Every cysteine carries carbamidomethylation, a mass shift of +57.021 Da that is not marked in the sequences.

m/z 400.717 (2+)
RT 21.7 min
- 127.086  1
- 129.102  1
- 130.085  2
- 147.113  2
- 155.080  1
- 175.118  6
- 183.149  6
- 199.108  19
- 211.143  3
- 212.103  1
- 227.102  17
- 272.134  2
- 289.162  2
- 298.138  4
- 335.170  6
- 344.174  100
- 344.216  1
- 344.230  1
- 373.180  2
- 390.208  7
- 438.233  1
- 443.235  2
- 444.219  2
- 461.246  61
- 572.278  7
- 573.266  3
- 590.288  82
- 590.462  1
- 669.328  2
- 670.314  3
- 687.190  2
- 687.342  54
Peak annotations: 175.118 [y(1)] | 183.149 [a(2)] | 199.108 [PE-CO internal] | 211.143 [b(2)] | 227.102 [PE internal] | 272.134 [y(2)-NH3] | 289.162 [y(2)] | 298.138 [PEA internal] | 335.170 [y(6)-H2O++] | 344.174 [y(6)++] | 373.180 [y(3)-NH3] | 390.208 [y(3)] | 443.235 [y(4)-H2O] | 444.219 [y(4)-NH3] | 461.246 [y(4)] | 572.278 [y(5)-H2O] | 573.266 [y(5)-NH3] | 590.288 [y(5)] | 669.328 [y(6)-H2O] | 670.314 [y(6)-NH3] | 687.342 [y(6)]
Likeliest peptide: IPEATNR
Certainty: firm
Competing matches: n/a
Modifications: none
Formula: C33H57N11O12
Bonds covered: 6 of 6
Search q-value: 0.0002
Species: Homo sapiens
Precursor neutral mass: 799.419 Da
Stretches of unproven order: none

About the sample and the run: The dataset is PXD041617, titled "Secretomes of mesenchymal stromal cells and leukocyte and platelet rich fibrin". This sample is of Homo sapiens origin. The peptides result from digestion with trypsin. Fragmentation: HCD; instrument: LTQ Orbitrap Elite.